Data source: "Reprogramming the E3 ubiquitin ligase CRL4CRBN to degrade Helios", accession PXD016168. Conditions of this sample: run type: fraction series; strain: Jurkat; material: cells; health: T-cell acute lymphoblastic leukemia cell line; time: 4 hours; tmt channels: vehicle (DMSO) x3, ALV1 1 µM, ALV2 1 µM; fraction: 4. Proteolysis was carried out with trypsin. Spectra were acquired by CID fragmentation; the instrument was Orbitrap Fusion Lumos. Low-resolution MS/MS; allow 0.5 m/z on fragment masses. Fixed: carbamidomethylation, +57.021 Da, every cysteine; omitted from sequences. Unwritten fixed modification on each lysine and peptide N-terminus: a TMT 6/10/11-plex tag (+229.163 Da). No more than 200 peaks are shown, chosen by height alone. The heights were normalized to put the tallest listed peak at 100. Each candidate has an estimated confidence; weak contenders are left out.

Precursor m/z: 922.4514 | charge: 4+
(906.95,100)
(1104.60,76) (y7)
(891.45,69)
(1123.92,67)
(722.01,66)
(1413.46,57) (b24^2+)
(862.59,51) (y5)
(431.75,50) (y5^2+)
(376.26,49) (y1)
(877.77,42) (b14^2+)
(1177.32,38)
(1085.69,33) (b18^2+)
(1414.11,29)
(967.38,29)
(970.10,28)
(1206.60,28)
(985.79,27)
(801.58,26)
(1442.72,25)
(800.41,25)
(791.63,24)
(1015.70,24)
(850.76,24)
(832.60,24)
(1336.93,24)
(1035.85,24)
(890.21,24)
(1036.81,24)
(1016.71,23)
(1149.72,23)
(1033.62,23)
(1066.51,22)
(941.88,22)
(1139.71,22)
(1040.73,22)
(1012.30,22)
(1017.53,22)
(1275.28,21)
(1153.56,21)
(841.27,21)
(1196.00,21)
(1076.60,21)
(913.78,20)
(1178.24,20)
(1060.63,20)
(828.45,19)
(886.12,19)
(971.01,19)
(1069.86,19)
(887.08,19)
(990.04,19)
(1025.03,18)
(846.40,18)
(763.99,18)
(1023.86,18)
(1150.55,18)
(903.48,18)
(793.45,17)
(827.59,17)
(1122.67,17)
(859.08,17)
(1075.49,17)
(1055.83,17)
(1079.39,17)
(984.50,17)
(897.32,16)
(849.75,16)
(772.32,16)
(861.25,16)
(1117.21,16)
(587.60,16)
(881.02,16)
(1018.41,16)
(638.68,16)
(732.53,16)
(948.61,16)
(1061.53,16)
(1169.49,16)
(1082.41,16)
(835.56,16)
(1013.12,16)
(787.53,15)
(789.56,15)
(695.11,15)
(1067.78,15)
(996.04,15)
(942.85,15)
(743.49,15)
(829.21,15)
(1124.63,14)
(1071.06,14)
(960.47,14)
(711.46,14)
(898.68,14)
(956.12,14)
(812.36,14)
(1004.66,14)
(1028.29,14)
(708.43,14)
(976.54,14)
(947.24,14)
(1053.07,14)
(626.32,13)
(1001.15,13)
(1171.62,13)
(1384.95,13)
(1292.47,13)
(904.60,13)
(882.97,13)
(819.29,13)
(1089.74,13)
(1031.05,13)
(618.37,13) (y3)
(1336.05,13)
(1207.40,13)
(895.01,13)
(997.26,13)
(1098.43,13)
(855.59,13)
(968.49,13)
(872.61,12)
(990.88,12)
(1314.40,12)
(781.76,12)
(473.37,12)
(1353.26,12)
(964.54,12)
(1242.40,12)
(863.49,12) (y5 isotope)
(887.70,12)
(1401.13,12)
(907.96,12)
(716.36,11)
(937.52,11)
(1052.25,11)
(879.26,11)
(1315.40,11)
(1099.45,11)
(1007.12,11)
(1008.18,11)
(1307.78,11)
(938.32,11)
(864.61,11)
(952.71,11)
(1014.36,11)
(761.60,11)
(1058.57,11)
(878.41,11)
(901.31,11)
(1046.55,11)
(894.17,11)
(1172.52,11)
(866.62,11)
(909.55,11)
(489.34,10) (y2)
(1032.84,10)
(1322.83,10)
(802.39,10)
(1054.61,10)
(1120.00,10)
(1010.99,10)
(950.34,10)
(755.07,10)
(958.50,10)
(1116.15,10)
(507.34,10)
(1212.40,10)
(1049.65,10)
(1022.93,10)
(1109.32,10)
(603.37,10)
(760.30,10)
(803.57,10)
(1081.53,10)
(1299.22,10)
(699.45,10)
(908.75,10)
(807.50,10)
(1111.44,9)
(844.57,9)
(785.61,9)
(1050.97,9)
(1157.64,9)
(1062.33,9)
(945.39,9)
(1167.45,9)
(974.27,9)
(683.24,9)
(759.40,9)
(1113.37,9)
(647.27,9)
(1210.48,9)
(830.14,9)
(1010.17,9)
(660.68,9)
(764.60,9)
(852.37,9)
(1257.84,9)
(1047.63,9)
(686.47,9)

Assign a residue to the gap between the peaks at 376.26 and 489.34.
Subtraction gives 113.08, which matches the residue mass of leucine or isoleucine (L/I) (113.08).

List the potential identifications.
HGFESGDFVSFSEVQGMVELNGNQPM(+15.99)EIK - almost certain, 99%

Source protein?
Ubiquitin-like modifier-activating enzyme 1 (UBA1, P22314), residues 240 to 268.

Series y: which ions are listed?
y1, y2, y3, y5 and y7.

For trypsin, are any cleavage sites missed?
Zero.

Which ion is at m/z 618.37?
That's y3 at m/z 618.37, in other words the last 3 residues (EIK), charge 1+.